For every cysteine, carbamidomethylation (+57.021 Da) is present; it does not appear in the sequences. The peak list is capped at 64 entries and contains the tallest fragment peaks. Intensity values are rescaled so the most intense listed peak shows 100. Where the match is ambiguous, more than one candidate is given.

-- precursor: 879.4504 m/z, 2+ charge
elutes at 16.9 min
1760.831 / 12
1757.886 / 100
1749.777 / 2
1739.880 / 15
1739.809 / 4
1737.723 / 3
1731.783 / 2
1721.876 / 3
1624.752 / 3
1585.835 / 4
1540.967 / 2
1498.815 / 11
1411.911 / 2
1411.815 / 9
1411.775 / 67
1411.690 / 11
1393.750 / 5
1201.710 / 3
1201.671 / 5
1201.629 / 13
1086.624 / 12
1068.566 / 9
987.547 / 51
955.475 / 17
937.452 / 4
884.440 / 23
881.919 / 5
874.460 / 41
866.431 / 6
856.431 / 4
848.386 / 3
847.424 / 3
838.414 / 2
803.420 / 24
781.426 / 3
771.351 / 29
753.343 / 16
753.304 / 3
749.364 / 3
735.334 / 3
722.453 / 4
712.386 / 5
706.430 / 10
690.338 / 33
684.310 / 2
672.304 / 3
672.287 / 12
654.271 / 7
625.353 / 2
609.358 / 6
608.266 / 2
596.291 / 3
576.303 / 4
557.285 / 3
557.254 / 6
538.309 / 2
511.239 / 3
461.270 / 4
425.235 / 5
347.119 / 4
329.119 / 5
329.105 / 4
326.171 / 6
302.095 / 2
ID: GDSSPLDVIAINDTGGVK [confident, 99%]
Mods: none | Molecular formula: C74H124N20O29 | Error: +1.1 ppm | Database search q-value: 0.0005 | Organism: Oryza sativa | Residues whose order the peaks leave open: G1-D2, P5-L6, T14-K18
Peak annotations: 461.270 -> y5+; 576.303 -> y6+; 690.338 -> y7+; 803.420 -> y8+; 874.460 -> y9+; 987.547 -> y10+; 1086.624 -> y11+; 1201.629 -> y12+; 1411.775 -> y14+; 1498.815 -> y15+; 1585.835 -> y16+; 347.119 -> b4+; 557.254 -> b6+; 672.287 -> b7+; 771.351 -> b8+; 884.440 -> b9+; 955.475 -> b10+; 1068.566 -> b11+; 1393.750 -> y14-H2O+; 329.105 -> b4-H2O+; 654.271 -> b7-H2O+; 753.343 -> b8-H2O+; 866.431 -> b9-H2O+; 937.452 -> b10-H2O+; 1757.886 -> p+; 326.171 -> internal-PLD; 609.358 -> internal-PLDVIA

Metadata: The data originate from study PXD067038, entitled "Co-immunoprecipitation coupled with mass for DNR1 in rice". organism=Oryza sativa. The study seeks protein interactors of DNR1, a rice factor regulating nitrogen use efficiency. DNR1-Flag was immunoprecipitated from transgenic rice lines and co-purified proteins were identified by mass spectrometry. Sample details: strain: Zhonghua 11; genotype: pAct::DNR1-Flag transgenic; treatment: anti-Flag co-immunoprecipitation of DNR1-Flag; extract: anti-Flag immunoprecipitate, gel band. The peptides result from digestion with trypsin. The mass spectrometer used was autoflex, with CID as the fragmentation method.